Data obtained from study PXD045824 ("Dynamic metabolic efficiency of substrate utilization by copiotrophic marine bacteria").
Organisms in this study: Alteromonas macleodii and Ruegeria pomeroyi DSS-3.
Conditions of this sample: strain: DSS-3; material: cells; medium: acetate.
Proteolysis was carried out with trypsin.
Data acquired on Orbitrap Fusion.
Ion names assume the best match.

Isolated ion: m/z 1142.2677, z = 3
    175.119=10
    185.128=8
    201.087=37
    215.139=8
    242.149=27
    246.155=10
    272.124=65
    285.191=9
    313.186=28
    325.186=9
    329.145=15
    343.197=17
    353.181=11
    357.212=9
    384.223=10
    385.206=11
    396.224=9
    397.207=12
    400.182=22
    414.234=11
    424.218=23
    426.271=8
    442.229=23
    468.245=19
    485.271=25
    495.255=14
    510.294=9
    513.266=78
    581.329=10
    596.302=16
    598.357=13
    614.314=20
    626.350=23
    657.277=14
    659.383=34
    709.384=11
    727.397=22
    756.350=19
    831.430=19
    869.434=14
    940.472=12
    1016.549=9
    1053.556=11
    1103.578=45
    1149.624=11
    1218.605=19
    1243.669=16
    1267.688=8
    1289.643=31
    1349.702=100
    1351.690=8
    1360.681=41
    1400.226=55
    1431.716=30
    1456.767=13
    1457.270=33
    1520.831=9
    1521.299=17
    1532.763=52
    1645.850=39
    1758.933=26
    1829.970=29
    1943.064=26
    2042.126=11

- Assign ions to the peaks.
  y1 +R	175.119
y2 +A	246.155
y7	659.383
y9 +GD	831.430
y11 +GK	1016.549
y12 +S	1103.578
y13 +D	1218.605
y14 +A	1289.643
y15 +A	1360.681
y16 +A	1431.716
y17 +T	1532.763
y18 +L	1645.850
y19 +L	1758.933
y20 +A	1829.970
y21 +L	1943.064
y22 +V	2042.126
y26 2+	1149.624
y28 2+ +ST	1243.669
y30 2+ +PD	1349.702
y31 2+ +T	1400.226
y32 2+ +I	1456.767
b2 +AE	201.087
b3 +A	272.124
b4 +L	385.206
b5 +G	442.229
b6 +A	513.266
b7 +I	626.350
b8 +T	727.397
b5-H2O	424.218
b6-H2O	495.255
b8-H2O	709.384
a4	357.212
a5	414.234
a6	485.271
a7	598.357
internal-AL	185.128
internal-IT	215.139
internal-ALG	242.149
internal-ALGA	313.186
internal-AAAD	329.145
internal-GAIT	343.197
y32 2+ 13C	1457.270

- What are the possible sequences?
  1. AEALGAITPDSTGGAAVLALLTAAADSGKGDTAAAVAR, probability 99%